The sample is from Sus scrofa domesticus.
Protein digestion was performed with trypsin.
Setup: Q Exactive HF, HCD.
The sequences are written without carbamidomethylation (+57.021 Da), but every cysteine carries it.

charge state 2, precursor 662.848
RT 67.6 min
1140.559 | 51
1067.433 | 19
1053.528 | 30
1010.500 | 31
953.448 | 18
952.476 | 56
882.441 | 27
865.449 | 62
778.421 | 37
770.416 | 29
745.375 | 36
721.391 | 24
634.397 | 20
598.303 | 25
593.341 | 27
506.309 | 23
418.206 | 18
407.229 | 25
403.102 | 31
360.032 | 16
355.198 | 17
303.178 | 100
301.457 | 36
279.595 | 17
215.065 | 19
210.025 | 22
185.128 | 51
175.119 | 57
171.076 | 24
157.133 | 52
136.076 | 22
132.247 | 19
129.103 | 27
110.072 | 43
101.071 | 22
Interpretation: LASTSSGQSFLAR
Conf.: almost certain, 99%
Runners-up: n/a
PTMs: none
Chemical formula: C56H93N17O20
Calculated monoisotopic mass: 1323.6783 Da
Bonds covered: 9 of 12
Neutral mass: 1323.681 Da
Matched peaks: 175.119 y1 +R, 506.309 y4 +FLA, 593.341 y5 +S, 721.391 y6 +Q, 778.421 y7 +G, 865.449 y8 +S, 952.476 y9 +S, 1053.528 y10 +T, 1140.559 y11 +S, 185.128 b2 +LA, 355.198 b4-H2O, 157.133 a2, 101.071 immonium Q